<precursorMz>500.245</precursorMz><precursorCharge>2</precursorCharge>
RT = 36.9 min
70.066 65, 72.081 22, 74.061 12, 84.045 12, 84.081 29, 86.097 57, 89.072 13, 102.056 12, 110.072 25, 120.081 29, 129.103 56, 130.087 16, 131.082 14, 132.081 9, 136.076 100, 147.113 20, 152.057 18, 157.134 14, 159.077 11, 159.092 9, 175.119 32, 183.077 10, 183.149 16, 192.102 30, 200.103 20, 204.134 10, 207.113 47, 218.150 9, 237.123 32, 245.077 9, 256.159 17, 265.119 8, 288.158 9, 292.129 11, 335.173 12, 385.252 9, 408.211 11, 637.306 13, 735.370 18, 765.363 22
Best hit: YTGTELMGK
Assignment confidence: 99%
PTMs: none
Formula: C43H70N10O15S
Calculated monoisotopic mass: 998.4743 Da
Intensity explained: 44%
Peak annotations:
70.066 65 <?>, 72.081 22 <?>, 74.061 12 <imm(T)>, 84.045 12 <imm(E-H2O)>, 84.081 29 <imm(K-NH3)>, 86.097 57 <imm(L/I)>, 89.072 13 <?>, 102.056 12 <imm(E)>, 110.072 25 <?>, 120.081 29 <?>, 129.103 56 <y1-H2O>, 130.087 16 <y1-NH3>, 131.082 14 <?>, 132.081 9 <?>, 136.076 100 <imm(Y)>, 147.113 20 <y1>, 152.057 18 <?>, 157.134 14 <?>, 159.077 11 <?>, 159.092 9 <?>, 175.119 32 <?>, 183.077 10 <?>, 183.149 16 <?>, 192.102 30 <?>, 200.103 20 <?>, 204.134 10 <y2>, 207.113 47 <?>, 218.150 9 <?>, 237.123 32 <a2>, 245.077 9 <?>, 256.159 17 <?>, 265.119 8 <b2>, 288.158 9 <?>, 292.129 11 <?>, 335.173 12 <y3>, 385.252 9 <?>, 408.211 11 <?>, 637.306 13 <?>, 735.370 18 <y7>, 765.363 22 <?>

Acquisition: The origin of the sample is Ectocarpus siliculosus. Sample details: strain: Ec32; material: histones from isolated nuclei; extract: acid-extracted histones, SDS-PAGE gel band, protease digest. The proteins underwent trypsin digestion. These are HCD spectra acquired on Q Exactive HF-X.